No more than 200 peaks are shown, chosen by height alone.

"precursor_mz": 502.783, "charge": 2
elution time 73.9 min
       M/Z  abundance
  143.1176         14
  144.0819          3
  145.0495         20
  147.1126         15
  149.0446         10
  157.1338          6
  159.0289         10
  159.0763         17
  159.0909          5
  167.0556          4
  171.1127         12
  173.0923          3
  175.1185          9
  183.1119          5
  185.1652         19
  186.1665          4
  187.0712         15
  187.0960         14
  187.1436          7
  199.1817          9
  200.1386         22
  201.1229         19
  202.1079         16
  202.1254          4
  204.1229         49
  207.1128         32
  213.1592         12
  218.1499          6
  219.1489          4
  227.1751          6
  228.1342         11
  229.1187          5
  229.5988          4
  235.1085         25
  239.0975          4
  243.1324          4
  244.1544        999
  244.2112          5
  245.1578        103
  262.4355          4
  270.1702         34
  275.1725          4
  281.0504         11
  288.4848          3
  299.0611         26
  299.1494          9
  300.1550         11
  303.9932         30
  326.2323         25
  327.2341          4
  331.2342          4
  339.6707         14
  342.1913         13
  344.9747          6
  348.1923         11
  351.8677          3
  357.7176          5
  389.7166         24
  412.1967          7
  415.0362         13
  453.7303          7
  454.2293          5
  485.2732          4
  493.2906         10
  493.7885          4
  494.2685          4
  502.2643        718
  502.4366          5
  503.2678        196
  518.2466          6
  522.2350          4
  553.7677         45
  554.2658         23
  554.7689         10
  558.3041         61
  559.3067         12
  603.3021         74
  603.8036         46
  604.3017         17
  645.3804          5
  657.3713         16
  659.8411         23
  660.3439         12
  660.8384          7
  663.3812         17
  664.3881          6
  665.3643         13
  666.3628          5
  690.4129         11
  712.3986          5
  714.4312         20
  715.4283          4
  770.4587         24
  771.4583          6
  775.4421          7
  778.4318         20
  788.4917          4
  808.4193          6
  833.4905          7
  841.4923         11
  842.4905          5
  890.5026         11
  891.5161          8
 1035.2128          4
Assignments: 147.11 y1 +K; 218.15 y2 +A; 275.17 y3 +G; 558.30 y5 +PW; 657.37 y6 +V; 770.46 y7 +L; 841.49 y8 +A; 235.11 b2 +YA; 348.19 b3 +L; 200.14 y2-H2O; 201.12 y2-NH3; 207.11 a2; 494.27 parent-NH3++; 159.09 immonium W; 202.13 y2-NH3 iso1; 559.31 y5 iso1; 771.46 y7 iso1; 842.49 y8 iso1
Suggested sequence: YALVPWGAK
How sure: 90%
Mods: none
Theoretical neutral mass: 1003.5491 Da
Explained intensity: 8%
Backbone bonds with an ion: 7 of 8
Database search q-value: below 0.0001
Protein: Uncharacterized protein (LOC112445426, A0A3Q1MF29)
Protein positions: 379-387
Taxon: Bos taurus
Precursor neutral mass: 1003.551 Da
Order not shown by the fragments: P5-W6

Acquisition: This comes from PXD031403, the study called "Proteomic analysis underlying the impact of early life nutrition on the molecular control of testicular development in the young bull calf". The sample material stems from Bos taurus. Sample details: material: testes parenchyma. The protein sample was treated with trypsin for digestion. The fragmentation method was HCD, and the measurements were made on Q Exactive.